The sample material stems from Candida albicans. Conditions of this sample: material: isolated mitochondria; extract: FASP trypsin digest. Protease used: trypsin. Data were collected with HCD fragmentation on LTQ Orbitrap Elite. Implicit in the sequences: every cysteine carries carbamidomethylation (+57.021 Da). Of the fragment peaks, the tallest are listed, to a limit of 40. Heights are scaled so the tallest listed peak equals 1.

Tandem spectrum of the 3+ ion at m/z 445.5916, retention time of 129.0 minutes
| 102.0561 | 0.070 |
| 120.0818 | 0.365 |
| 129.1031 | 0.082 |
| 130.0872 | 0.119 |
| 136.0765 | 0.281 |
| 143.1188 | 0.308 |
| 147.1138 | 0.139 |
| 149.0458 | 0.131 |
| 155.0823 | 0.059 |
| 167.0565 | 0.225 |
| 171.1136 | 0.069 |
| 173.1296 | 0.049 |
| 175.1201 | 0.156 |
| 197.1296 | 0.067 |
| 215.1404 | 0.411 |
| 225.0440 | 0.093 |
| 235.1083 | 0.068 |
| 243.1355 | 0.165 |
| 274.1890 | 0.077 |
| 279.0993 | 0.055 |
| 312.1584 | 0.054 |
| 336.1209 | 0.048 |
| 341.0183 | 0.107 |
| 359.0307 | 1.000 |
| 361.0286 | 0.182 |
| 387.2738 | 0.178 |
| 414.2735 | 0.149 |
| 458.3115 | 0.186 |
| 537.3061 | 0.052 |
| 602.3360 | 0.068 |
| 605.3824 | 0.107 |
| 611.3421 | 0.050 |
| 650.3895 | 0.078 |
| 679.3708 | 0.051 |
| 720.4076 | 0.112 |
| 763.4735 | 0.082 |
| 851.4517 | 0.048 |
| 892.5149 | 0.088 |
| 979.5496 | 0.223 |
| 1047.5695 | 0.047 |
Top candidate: unidentified
Precursor neutral mass: 1333.753 Da